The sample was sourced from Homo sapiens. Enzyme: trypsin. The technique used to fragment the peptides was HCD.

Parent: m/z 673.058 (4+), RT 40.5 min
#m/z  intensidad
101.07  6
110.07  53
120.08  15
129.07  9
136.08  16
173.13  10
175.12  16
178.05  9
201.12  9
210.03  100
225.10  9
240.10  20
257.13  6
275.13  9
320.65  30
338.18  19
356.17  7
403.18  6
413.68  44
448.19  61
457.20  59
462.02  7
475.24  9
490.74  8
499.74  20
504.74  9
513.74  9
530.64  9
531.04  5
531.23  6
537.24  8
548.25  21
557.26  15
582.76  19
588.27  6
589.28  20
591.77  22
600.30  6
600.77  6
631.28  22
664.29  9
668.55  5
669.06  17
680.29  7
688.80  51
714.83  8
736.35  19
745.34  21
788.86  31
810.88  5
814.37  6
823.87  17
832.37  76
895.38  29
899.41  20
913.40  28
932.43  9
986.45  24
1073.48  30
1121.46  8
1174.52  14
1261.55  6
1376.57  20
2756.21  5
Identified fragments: 110.07 [imm H], 120.08 [imm F], 136.08 [imm Y], 173.13 [int(SI-CO)], 175.12 [y1], 201.12 [int(SI)], 275.13 [b2], 320.65 [b5(2+)], 338.18 [y2], 356.17 [b6(2+)], 403.18 [int(DSIS)], 413.68 [b7(2+)], 448.19 [b8-H2O(2+)], 457.20 [b8(2+)], 475.24 [y3], 504.74 [b9-H2O(2+)], 513.74 [b9(2+)], 537.24 [y8(2+)], 548.25 [b10-H2O(2+)], 557.26 [b10(2+)], 589.28 [y4], 591.77 [b11-H2O(2+)], 600.77 [b11(2+)], 631.28 [y10(2+)], 668.55 [p-H2O(4+)], 688.80 [y11(2+)], 714.83 [b13(2+)], 736.35 [y5], 745.34 [y12(2+)], 788.86 [y13(2+)], 823.87 [y14-NH3(2+)], 832.37 [y14(2+)], 895.38 [b8-H2O], 899.41 [y6], 913.40 [b8], 932.43 [y16(2+)], 986.45 [y7], 1073.48 [y8], 1174.52 [y9], 1261.55 [y10], 1376.57 [y11]
Candidates, best first:
1) HHLHDADSISSIDSTSSYFNHYR (confidence 0.99)
PTMs: none
Molecular formula: C116H165N35O40
Calculated monoisotopic mass: 2688.1953 Da
From protein: Phospholipase D1 (PLD1, Q13393)
Protein's organism: Homo sapiens
Order not fixed by the main ion series: L3-D5